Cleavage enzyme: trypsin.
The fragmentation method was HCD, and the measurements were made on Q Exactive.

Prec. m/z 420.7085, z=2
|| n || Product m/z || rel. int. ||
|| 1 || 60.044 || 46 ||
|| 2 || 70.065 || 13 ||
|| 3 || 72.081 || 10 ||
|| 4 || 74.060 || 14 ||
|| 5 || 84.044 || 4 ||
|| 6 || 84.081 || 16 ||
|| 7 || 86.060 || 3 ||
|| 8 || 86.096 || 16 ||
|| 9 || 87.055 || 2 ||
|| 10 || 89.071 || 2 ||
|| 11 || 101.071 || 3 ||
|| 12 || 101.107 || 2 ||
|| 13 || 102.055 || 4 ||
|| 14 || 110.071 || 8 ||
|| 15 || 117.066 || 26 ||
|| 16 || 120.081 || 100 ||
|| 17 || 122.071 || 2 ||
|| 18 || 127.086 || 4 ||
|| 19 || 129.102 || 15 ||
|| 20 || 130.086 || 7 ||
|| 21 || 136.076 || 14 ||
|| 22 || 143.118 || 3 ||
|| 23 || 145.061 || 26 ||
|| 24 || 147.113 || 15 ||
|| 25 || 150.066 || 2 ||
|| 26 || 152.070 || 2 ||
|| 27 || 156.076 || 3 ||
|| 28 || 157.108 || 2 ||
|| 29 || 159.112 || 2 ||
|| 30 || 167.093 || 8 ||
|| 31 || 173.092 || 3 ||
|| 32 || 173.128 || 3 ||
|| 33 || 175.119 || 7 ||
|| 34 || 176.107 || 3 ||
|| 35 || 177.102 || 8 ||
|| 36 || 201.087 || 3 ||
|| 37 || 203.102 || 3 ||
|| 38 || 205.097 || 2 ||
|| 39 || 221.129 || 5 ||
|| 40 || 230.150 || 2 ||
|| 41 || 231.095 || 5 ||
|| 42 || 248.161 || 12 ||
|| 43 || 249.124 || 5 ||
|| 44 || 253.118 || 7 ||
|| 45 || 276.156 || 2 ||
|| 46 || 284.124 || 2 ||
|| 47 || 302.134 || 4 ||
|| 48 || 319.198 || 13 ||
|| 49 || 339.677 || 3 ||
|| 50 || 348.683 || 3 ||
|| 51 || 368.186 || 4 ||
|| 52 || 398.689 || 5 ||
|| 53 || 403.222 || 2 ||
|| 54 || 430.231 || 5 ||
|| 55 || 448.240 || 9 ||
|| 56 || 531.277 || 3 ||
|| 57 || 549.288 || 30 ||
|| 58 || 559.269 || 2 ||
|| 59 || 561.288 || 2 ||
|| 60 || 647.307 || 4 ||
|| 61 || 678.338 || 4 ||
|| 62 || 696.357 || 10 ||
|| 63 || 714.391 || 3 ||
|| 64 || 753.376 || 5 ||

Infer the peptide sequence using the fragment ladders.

Given a precursor m/z of 420.7085 and a charge of 2+, the neutral mass equals 839.402 Da.

Reading from the C-terminal end, the y series starts at water plus a proton (19.018):
y1 147.113: +128.095 = K
y2 248.161: +101.048 = T
y3 319.198: +71.037 = A
y4 448.240: +129.042 = E
y5 549.288: +101.048 = T
y6 696.357: +147.069 = F
y7 753.376: +57.019 = G
Going from the last y ion to the whole peptide (MH+): 87.03 = S

The matching peptide is SGFTEATK; 839.402 Da is its calculated mass.

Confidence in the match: secure, 99%
Annotated peaks:
60.044 a1
74.060 T immonium
84.044 E-18 immonium
84.081 K-17 immonium
101.107 K immonium
102.055 E immonium
117.066 a2
120.081 F immonium
129.102 y1-18
130.086 y1-17
145.061 b2
147.113 y1
173.092 int(AT)
177.102 int(GF-28)
201.087 int(EA)
203.102 int(TE-28)
205.097 int(GF)
221.129 int(FT-28)
230.150 y2-18
231.095 int(TE)
248.161 y2
249.124 int(FT)
284.124 int(TEA-18)
302.134 int(TEA)
319.198 y3
339.677 y6-18^2
348.683 y6^2
368.186 y7-18^2
430.231 y4-18
448.240 y4
531.277 y5-18
549.288 y5
696.357 y6
753.376 y7